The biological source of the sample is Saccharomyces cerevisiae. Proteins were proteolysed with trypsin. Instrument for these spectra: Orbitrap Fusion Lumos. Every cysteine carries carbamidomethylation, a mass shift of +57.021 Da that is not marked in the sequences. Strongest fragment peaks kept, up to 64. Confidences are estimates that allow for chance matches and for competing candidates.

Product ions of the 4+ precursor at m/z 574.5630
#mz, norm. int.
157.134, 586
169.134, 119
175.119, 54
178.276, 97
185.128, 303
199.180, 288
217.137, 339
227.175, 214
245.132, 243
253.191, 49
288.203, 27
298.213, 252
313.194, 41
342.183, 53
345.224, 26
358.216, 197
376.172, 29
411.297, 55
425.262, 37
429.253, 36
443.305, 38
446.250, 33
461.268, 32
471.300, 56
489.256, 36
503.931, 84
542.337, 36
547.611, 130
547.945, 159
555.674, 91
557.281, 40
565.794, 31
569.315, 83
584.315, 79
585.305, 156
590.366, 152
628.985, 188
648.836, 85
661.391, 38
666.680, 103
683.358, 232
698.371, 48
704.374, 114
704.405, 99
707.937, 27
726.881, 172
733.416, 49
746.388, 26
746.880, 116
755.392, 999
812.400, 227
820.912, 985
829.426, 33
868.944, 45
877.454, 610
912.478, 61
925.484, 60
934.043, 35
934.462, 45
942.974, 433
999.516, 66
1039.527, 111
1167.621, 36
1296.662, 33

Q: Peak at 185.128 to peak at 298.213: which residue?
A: Difference 113.085, in line with leucine or isoleucine (L/I) (residue mass 113.084).

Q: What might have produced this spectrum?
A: AILLMLMGGVEKNLENGSHLR [confident]

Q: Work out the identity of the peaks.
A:
  175.12 y1
  288.20 y2
  425.26 y3
  569.32 y5
  683.36 y6
  342.18 y6++
  812.40 y7
  925.48 y8
  1039.53 y9
  1167.62 y10
  584.32 y10++
  1296.66 y11
  648.84 y11++
  698.37 y12++
  726.88 y13++
  755.39 y14++
  503.93 y14+++
  820.91 y15++
  547.61 y15+++
  877.45 y16++
  585.31 y16+++
  942.97 y17++
  628.99 y17+++
  999.52 y18++
  666.68 y18+++
  704.37 y19+++
  185.13 b2
  298.21 b3
  411.30 b4
  542.34 b5
  746.39 y14-H2O++
  746.88 y14-NH3++
  868.94 y16-NH3++
  934.46 y17-NH3++
  733.42 b14-H2O++
  157.13 a2
  199.18 int IL-CO
  217.14 int LM-CO
  227.18 int IL
  245.13 int LM
  358.22 int LLM
  376.17 int MLM
  471.30 int ILLM
  489.26 int LMLM
  547.95 y15+++ iso1

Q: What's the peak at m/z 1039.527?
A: It is y9 at m/z 1039.527: the last 9 residues (NLENGSHLR), charge 1+.

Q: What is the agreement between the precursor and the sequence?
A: Referenced to the computed m/z of 574.5632, the error is -0.4 ppm.

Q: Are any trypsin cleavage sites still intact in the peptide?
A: 1 (after K12).